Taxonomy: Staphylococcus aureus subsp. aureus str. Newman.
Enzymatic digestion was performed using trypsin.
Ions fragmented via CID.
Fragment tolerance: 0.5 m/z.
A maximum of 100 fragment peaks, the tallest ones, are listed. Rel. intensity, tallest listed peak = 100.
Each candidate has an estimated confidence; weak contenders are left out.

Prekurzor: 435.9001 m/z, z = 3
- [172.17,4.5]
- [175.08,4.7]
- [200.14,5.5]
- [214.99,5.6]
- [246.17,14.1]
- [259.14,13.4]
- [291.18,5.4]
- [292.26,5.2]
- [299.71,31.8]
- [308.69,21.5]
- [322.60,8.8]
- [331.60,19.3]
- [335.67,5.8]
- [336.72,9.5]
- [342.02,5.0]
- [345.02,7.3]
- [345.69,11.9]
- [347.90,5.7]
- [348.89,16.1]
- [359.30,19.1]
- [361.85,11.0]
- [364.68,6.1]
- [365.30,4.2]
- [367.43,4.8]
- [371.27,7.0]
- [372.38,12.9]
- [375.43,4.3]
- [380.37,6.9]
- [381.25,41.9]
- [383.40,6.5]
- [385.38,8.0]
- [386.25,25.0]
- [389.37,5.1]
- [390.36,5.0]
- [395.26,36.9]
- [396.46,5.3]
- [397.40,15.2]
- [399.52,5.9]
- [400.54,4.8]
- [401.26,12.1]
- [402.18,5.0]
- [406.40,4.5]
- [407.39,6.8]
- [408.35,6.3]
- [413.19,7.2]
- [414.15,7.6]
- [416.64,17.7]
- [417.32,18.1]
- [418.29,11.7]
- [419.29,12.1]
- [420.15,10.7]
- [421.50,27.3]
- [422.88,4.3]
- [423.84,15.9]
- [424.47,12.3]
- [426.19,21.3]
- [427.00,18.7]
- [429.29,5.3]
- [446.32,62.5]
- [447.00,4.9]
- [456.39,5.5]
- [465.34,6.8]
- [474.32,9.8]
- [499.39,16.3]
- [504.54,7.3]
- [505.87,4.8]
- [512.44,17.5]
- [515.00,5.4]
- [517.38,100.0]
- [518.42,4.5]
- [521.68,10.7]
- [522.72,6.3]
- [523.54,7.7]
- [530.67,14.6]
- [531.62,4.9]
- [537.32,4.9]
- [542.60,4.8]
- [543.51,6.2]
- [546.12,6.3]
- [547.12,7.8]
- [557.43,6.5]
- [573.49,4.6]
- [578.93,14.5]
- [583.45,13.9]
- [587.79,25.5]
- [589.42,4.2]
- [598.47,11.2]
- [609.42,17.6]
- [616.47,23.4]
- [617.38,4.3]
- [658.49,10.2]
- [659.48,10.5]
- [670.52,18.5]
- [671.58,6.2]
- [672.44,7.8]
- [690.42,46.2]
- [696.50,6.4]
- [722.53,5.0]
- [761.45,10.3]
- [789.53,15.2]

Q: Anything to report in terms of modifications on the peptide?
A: No, nothing to report.

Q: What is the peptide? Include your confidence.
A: MDKESVVASLAR
Confidence in the match: 99%
Other candidates: nothing close

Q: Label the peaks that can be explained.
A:
ion	m/z
y2	246.17
y6-H2O++	299.71
y6++	308.69
b6++	345.69
y3	359.30
b7++	395.26
y4	446.32
b9++	474.32
y5-H2O	499.39
y5	517.38
y5 M+1	518.42
y10++ or b10++	530.67
y6	616.47
y6 M+1	617.38
b6	690.42
b7	789.53

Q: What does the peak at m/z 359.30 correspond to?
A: Peak at m/z 359.30, assigned y3: the last 3 residues (LAR), charge 1+.

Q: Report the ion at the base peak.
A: m/z 517.38 represents y5, namely the last 5 residues (ASLAR), charge 1+.